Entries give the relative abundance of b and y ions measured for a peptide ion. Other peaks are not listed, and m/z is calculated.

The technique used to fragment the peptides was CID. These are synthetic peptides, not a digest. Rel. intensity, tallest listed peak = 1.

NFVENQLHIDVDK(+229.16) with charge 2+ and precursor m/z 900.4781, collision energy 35
m=376.28 h=0.195 = y1
m=490.23 h=0.146 = b4
m=491.30 h=0.122 = y2
m=604.27 h=0.244 = b5
m=605.80 h=0.073 = b10 2+
m=712.84 h=0.463 = b12 2+
m=732.33 h=0.805 = b6
m=818.48 h=0.146 = y5
m=843.46 h=0.171 = y12 2+
m=845.42 h=0.049 = b7
m=1068.63 h=0.512 = y7
m=1196.68 h=0.146 = y8
m=1309.65 h=1.000 = b11
m=1310.73 h=0.366 = y9
m=1424.68 h=0.244 = b12

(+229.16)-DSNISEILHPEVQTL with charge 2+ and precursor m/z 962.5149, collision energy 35
m=345.20 h=0.100 = b1
m=361.21 h=0.010 = y3
m=460.28 h=0.020 = y4
m=546.27 h=0.050 = b3
m=589.32 h=0.010 = y5
m=619.83 h=0.110 = b9 2+
m=633.34 h=0.030 = y11 2+
m=659.36 h=0.110 = b4
m=668.36 h=0.120 = b10 2+
m=686.37 h=0.530 = y6
m=689.88 h=0.020 = y12 2+
m=732.88 h=0.240 = b11 2+
m=746.39 h=0.050 = b5
m=782.41 h=0.470 = b12 2+
m=790.42 h=0.070 = y14 2+
m=823.43 h=0.140 = y7
m=846.44 h=0.320 = b13 2+
m=875.43 h=0.370 = b6
m=896.97 h=0.460 = b14 2+
m=936.51 h=0.080 = y8
m=988.51 h=0.390 = b7
m=1049.60 h=0.050 = y9
m=1101.60 h=0.830 = b8
m=1178.64 h=0.020 = y10
m=1238.66 h=1.000 = b9
m=1265.67 h=0.040 = y11
m=1378.76 h=0.010 = y12
m=1464.75 h=0.010 = b11
m=1563.82 h=0.020 = b12
m=1579.83 h=0.060 = y14

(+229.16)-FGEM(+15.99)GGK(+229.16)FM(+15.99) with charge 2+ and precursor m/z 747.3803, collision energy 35
m=377.24 h=0.125 = b1
m=563.30 h=0.500 = b3
m=591.32 h=0.250 = b7 2+
m=664.86 h=1.000 = b8 2+
m=670.38 h=0.250 = y3
m=931.46 h=0.250 = y6
m=1117.52 h=0.125 = y8